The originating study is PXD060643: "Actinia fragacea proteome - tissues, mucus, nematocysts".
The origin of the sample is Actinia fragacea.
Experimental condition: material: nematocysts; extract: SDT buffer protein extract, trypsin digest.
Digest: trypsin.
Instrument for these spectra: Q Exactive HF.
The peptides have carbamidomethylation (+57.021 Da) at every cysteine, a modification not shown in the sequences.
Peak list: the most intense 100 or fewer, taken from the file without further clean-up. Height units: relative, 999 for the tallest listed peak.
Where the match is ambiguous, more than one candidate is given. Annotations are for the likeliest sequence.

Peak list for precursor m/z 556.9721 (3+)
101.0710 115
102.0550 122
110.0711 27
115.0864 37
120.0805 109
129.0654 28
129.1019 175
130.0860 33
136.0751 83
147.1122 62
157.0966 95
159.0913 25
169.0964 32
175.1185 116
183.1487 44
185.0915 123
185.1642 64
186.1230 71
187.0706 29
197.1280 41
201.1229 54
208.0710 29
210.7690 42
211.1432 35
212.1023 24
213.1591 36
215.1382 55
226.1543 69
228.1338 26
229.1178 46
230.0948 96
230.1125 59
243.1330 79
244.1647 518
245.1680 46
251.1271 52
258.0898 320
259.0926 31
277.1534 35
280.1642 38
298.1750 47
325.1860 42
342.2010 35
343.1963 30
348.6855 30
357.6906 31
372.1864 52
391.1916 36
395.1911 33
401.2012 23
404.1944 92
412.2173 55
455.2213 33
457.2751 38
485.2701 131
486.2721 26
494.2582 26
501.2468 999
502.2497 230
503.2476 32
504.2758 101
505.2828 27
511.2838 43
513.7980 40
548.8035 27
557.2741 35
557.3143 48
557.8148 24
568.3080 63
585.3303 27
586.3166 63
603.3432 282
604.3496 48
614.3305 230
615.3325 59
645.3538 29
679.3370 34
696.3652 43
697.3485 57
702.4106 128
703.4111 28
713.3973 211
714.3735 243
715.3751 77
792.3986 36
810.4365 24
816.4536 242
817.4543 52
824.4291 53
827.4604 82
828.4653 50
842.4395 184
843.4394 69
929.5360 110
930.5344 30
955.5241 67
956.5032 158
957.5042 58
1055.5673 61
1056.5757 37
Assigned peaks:
- 101.07: immonium Q
- 102.06: immonium E
- 129.10: y1-H2O
- 130.09: y1-NH3
- 147.11: y1
- 169.10: b2-NH3
- 183.15: IP-CO internal
- 185.16: VI-CO internal
- 186.12: b2
- 187.07: GE internal
- 197.13: IT-H2O internal
- 201.12: EV-CO internal
- 211.14: IP internal
- 212.10: TQ-H2O internal
- 213.16: VI internal
- 215.14: IT internal
- 226.15: y2-H2O
- 229.12: EV internal
- 230.09: PC-CO internal
- 230.11: TQ internal
- 243.13: EI internal
- 244.16: y2
- 245.17: y2 iso1
- 251.13: y4^2+
- 258.09: PC internal
- 259.09: PC internal iso1
- 325.19: ITQ-H2O internal
- 342.20: LEV internal
- 343.20: ITQ internal
- 348.69: b7-H2O^2+
- 357.69: b7^2+
- 372.19: b4
- 401.20: GEIT internal
- 404.19: y3
- 457.28: a5
- 485.27: b5
- 486.27: b5 iso1
- 501.25: y4
- 502.25: y4 iso1
- 568.31: b6-H2O
- 586.32: b6
- 614.33: y5
- 615.33: y5 iso1
- 696.37: b7-H2O
- 697.35: b7-NH3
- 713.40: y6
- 714.37: b7
- 715.38: b7 iso1
- 810.44: b8-NH3
- 824.43: y7-H2O
- 827.46: b8
- 828.47: b8 iso1
- 842.44: y7
- 843.44: y7 iso1
- 955.52: y8
- 956.50: b9
- 957.50: b9 iso1
- 1055.57: b10
- 1056.58: b10 iso1
Sequences that fit:
1) GKGEITQLEVIPCPK (99%)
Elemental formula: C73H125N19O23S
Calculated monoisotopic mass: 1667.8916 Da
Precursor error: +1.7 ppm
Explained intensity: 71%
Bond coverage: 12 of 14
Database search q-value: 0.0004
Source protein: NPC intracellular cholesterol transporter 2-like (LOC116295019, A0A6P8HQC9)
Protein positions: 32-46
Stretches of unproven order: G1-K2, G3-E4